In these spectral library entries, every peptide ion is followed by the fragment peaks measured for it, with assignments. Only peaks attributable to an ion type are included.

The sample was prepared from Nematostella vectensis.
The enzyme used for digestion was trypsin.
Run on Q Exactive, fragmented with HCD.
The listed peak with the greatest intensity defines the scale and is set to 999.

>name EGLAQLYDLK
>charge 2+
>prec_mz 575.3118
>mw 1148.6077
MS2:
84.045 (107) = E-H2O immonium
84.081 (103) = K-NH3 immonium
86.097 (999) = L/I immonium
101.071 (69) = Q immonium
102.055 (56) = a1
129.102 (174) = y1-H2O
130.086 (73) = y1-NH3
136.076 (267) = Y immonium
147.113 (187) = y1
157.133 (43) = int. LA-CO
169.061 (76) = b2-H2O
185.129 (50) = int. LA
187.071 (171) = b2
200.103 (115) = int. AQ
201.123 (75) = int. DL-CO
229.118 (83) = int. DL
242.186 (28) = y2-H2O
260.197 (255) = y2
282.145 (186) = b3-H2O
300.156 (74) = b3
313.185 (51) = int. LAQ
353.181 (108) = b4-H2O
370.208 (36) = int. GLAQ
375.225 (85) = y3
481.241 (57) = b5-H2O
538.286 (128) = y4
651.371 (202) = y5
762.405 (89) = y6-NH3
779.429 (64) = y6
850.466 (136) = y7
//
Estimated probability: 0.99